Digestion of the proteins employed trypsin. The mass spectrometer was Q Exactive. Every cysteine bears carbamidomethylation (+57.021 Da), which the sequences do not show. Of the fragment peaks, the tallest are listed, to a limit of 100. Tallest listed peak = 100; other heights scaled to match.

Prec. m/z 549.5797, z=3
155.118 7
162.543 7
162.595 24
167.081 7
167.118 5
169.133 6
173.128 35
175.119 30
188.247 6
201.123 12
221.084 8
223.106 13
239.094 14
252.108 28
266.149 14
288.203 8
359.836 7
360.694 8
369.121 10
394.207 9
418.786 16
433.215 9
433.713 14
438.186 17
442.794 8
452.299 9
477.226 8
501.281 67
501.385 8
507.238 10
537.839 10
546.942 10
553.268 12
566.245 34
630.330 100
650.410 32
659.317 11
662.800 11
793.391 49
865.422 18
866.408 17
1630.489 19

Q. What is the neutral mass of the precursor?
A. 1645.717 Da = 3 × (m/z − 1.00728).

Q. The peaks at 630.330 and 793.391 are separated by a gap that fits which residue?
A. It works out to 163.061, which fits tyrosine (Y) (residue mass 163.063).

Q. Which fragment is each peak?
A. [(175.119, "y1"), (252.108, "b2"), (288.203, "y2"), (438.186, "b3"), (566.245, "b4"), (630.330, "y5"), (793.391, "y6")]

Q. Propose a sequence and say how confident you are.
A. NHWQCQYNNNIR
P(correct): 99%

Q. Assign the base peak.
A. m/z 630.330: y5, the last 5 residues (NNNIR), charge 1+.

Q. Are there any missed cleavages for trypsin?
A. No missed sites.

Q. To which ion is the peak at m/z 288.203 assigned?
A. The peak at m/z 288.203 belongs to y2, i.e. the last 2 residues (IR), charge 1+.